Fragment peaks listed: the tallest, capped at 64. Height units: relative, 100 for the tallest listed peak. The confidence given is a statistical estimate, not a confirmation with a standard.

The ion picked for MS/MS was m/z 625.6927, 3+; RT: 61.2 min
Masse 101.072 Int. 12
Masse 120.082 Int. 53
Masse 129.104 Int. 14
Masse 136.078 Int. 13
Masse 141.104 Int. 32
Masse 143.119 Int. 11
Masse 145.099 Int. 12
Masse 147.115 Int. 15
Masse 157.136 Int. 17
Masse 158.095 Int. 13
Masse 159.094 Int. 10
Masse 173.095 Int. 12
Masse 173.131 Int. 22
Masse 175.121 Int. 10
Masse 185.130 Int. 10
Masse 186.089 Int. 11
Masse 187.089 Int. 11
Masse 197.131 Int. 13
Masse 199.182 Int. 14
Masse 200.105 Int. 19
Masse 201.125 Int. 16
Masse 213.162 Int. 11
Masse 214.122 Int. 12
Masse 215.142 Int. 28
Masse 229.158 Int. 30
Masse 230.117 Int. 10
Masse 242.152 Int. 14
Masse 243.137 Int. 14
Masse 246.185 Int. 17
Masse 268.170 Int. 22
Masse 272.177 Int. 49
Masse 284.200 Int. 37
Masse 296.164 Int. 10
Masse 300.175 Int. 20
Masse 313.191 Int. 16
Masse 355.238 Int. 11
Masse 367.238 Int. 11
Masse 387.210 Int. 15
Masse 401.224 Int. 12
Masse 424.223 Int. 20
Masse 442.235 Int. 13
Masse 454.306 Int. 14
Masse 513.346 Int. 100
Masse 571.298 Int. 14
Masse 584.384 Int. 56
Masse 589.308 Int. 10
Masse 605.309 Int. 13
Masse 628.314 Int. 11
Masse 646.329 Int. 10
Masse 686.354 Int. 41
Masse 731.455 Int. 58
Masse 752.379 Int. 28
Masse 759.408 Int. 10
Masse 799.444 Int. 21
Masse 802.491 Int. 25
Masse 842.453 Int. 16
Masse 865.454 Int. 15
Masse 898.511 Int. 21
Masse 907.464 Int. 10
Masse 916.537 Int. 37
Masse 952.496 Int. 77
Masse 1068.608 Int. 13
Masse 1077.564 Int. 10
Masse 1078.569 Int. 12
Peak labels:
101.072 → Imm-Q
120.082 → Imm-F
129.104 → y1-H2O
147.115 → y1
157.136 → internal-LA-CO
158.095 → internal-NA-CO
173.131 → internal-TV-CO
185.130 → internal-LA
186.089 → internal-NA
200.105 → internal-AQ
201.125 → internal-TV
213.162 → internal-IV
214.122 → internal-VN
215.142 → a2
229.158 → y2-NH3
243.137 → b2
246.185 → y2
268.170 → internal-PGI
296.164 → b3-H2O
313.191 → internal-LAQ
367.238 → internal-PGIV
387.210 → internal-AFAP
424.223 → b4-H2O
442.235 → b4
513.346 → y5
571.298 → b5-H2O
584.384 → y6
589.308 → b5
628.314 → b6-H2O
646.329 → b6
731.455 → y7
759.408 → b7
802.491 → y8
842.453 → b8-H2O
916.537 → y9
Best match: ELAQFGITVNAFAPGIVK
Est. probability: 99%
Calculated monoisotopic mass: 1874.0302 Da | Precursor error: +13.9 ppm | Neutral mass: 1874.056 Da

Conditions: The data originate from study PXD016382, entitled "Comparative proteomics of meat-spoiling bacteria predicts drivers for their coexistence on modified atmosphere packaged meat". Experimental condition: material: bacterial cells; medium: meat simulation medium; time: exponential growth phase. Proteins were digested with trypsin. Data were collected with HCD fragmentation on Q Exactive HF-X.